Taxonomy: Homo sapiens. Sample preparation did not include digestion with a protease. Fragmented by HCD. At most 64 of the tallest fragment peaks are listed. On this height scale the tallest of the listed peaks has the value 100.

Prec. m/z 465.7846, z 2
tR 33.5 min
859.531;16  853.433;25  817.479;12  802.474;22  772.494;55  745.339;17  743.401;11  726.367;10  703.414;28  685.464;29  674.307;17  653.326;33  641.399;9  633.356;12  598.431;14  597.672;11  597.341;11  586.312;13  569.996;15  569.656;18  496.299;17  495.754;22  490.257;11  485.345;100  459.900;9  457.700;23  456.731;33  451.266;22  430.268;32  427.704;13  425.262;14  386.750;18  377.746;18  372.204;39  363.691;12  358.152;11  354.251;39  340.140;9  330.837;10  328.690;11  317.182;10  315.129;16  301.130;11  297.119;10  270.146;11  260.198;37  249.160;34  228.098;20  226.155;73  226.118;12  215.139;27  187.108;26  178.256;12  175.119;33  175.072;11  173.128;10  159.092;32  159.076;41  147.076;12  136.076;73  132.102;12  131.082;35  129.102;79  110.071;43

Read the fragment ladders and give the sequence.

Neutral precursor mass: 929.555 Da, from m/z 465.7846 at charge 2+.

y ladder (C-terminus first), start = water + proton (19.018):
y1 132.102: +113.084 = L/I
y2 260.198: +128.096 = K
y4 485.345: +225.147 = a gap that fits K + P (order open)
y5 598.431: +113.086 = L/I
y6 685.464: +87.033 = S
y7 772.494: +87.030 = S
y8 859.531: +87.037 = S
End of the y ladder to MH+: 71.03 = A

That gives ASSSL{225.147}KL; these steps do not settle the rest. Mass does not tell L from I, so L stands for either.

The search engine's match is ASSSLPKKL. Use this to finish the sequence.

Gap 225.147 -> PK (225.148)
The whole peptide comes to 929.555 Da, against 929.555 measured.

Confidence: firm, 99%
Fragment annotation: {"131.082": "a(2)", "132.102": "y(1)", "159.076": "b(2)", "228.098": "b(3)-H2O", "260.198": "y(2)", "315.129": "b(4)-H2O", "354.251": "internal-PKK", "377.746": "y(7)-H2O²⁺", "386.750": "y(7)²⁺", "430.268": "y(8)²⁺", "485.345": "y(4)", "598.431": "y(5)", "685.464": "y(6)", "772.494": "y(7)", "859.531": "y(8)"}